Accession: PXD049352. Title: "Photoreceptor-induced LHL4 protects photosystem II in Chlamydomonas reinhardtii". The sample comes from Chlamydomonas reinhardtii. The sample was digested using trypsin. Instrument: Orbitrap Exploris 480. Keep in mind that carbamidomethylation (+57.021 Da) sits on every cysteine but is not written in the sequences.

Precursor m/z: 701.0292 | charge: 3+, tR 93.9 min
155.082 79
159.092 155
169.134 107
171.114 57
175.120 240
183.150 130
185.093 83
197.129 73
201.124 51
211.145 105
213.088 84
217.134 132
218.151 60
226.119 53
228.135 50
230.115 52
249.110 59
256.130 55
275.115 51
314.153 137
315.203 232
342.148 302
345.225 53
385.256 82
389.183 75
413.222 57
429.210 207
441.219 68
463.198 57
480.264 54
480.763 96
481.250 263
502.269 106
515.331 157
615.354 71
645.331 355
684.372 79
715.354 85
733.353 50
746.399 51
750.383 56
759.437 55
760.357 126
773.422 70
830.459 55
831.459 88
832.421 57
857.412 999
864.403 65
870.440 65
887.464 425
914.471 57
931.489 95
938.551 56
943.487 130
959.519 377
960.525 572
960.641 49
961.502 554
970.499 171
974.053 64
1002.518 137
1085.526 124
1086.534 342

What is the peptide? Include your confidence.
LPQYLSANPFLPDINNER
Posterior probability: 0.99
Runners-up: -

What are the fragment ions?
857.412	y7
887.464	b8
645.331	y5
175.120	y1
429.210	y7++
970.499	y8
183.150	a2
760.357	y6
502.269	b4
211.145	b2
684.372	b6-H2O
389.183	int(PQY)
615.354	b5
773.422	b7
870.440	b8-NH3